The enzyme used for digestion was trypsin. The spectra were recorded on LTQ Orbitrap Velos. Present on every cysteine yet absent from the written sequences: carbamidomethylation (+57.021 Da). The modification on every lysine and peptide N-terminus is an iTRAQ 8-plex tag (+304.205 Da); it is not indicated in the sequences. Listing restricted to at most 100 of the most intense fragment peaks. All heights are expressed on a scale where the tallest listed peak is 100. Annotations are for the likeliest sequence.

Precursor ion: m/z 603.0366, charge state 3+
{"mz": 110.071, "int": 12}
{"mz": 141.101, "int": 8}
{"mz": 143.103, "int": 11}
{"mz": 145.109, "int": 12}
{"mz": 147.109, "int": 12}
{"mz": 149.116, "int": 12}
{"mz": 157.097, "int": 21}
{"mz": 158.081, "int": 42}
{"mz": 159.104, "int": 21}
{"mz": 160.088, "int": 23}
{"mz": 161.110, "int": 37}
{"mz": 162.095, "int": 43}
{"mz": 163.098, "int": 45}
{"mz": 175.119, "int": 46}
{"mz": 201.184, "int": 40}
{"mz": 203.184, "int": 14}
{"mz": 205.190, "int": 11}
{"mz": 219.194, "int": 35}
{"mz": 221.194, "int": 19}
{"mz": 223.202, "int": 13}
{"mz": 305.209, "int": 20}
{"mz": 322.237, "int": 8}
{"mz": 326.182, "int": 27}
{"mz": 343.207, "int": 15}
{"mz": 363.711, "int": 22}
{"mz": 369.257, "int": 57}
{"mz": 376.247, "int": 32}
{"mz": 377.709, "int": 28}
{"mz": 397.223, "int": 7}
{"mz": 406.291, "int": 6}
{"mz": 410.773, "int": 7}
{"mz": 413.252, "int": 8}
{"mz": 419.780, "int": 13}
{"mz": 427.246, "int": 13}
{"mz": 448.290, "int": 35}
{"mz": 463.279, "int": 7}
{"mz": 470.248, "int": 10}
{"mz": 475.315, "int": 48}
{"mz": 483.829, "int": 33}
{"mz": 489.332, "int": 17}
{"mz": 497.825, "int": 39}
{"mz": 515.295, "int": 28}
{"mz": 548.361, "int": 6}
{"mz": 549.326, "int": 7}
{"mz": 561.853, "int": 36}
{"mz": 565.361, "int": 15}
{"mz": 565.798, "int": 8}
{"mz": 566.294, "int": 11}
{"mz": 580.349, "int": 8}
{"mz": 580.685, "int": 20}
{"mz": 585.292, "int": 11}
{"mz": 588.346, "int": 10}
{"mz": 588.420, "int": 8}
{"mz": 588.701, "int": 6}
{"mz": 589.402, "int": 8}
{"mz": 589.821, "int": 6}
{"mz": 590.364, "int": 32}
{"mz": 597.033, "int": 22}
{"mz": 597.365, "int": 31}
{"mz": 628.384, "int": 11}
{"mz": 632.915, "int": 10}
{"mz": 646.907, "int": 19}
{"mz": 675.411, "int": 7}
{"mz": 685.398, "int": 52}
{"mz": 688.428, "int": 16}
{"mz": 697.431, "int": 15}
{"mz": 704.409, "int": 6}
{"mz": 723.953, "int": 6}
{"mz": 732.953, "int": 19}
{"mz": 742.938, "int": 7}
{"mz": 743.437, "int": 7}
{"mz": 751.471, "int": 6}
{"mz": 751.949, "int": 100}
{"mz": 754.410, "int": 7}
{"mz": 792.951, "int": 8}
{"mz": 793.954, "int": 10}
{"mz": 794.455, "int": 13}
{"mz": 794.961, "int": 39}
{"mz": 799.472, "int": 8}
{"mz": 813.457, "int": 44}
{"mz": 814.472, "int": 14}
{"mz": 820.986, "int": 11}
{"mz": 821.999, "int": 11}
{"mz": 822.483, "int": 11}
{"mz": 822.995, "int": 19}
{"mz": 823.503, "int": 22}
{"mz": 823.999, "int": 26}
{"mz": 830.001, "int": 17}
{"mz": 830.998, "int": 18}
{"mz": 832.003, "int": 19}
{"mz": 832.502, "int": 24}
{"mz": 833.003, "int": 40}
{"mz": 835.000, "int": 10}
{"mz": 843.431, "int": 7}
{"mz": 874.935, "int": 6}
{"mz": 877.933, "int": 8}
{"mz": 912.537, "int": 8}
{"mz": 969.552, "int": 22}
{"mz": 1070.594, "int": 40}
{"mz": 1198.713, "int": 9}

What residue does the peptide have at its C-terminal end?
The residue is arginine (R).

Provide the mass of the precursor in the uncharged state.
Neutral mass: 1806.088 Da; formula: (m/z − 1.00728) × 3.

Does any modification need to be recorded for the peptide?
No, there is none to report.

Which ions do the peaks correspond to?
175.119 -> y1, 305.209 -> tag ion, 326.182 -> y3-NH3, 343.207 -> y3, 369.257 -> b1 2+, 397.223 -> y4-NH3, 410.773 -> b2-H2O 2+, 419.780 -> b2 2+, 448.290 -> b3 2+, 497.825 -> b4 2+, 515.295 -> y5, 561.853 -> b5 2+, 590.364 -> b6 2+, 597.033 -> p-H2O 3+, 597.365 -> p-NH3 3+, 628.384 -> y6, 646.907 -> b7 2+, 685.398 -> y7, 688.428 -> b8-H2O 2+, 697.431 -> b8 2+, 723.953 -> b9-H2O 2+, 732.953 -> b9 2+, 813.457 -> y8, 912.537 -> y9, 969.552 -> y10, 1070.594 -> y11

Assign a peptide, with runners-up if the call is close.
#1 KTGVQGLTAPAR - 99%

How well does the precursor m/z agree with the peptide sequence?
Theoretical m/z = 603.0385, thus error = -3.2 ppm.

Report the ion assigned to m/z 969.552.
m/z: 969.552 | Ion: y10 | Description: the last 10 residues (GVQGLTAPAR), charge 1+